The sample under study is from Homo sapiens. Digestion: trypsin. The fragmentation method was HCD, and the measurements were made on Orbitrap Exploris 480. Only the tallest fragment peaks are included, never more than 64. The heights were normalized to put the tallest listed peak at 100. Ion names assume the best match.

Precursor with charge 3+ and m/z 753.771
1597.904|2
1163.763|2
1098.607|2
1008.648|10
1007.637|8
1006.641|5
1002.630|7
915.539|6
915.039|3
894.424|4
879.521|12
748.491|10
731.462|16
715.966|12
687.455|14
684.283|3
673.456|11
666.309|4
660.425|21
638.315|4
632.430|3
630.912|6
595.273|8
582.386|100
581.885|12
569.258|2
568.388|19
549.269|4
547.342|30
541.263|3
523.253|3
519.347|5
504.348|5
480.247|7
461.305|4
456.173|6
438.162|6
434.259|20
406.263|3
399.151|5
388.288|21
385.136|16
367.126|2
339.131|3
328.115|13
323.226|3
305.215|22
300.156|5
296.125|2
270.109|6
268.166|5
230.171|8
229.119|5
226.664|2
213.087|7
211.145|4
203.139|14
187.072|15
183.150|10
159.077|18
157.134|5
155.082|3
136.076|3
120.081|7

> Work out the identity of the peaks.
{"b5++": 582.386, "b2": 547.342, "intact tag": 305.215, "b3": 660.425, "b1": 434.259, "int. DA-CO": 159.077, "b4": 731.462, "int. GPDD": 385.136, "int. DA": 187.072, "y2": 203.139, "b7++": 687.455, "int. PDD": 328.115, "b11++": 879.521, "b8++": 715.966, "int. PI-CO": 183.150, "int. PIGPDD": 595.273, "int. PIGPD": 480.247, "int. PD": 213.087, "b6++": 630.912, "int. GPD": 270.109, "b12++ iso1": 915.539, "int. PIG": 268.166, "y3-H2O": 300.156, "int. PDDA": 399.151, "int. AK[TMTpro]": 504.348, "int. ID": 229.119, "a2": 519.347, "int. PI": 211.145, "a1": 406.263, "a3": 632.430, "b12++": 915.039, "int. GP": 155.082, "b5": 1163.763}

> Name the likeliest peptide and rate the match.
- [TMTpro]-ELLAK[TMTpro]PIGPDDAIDAL	0.99

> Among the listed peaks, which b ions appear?
b1, b2, b3, b4, b5, b6, b7, b8, b11 and b12.

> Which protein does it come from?
Isoform 3 of Calpastatin (CAST, P20810-3), residues 102 to 117; the same sequence is also encoded elsewhere (other genes: 1).

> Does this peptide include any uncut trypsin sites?
No missed cleavages.

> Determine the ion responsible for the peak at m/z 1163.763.
m/z 1163.763: b5, the first 5 residues (ELLAK), charge 1+.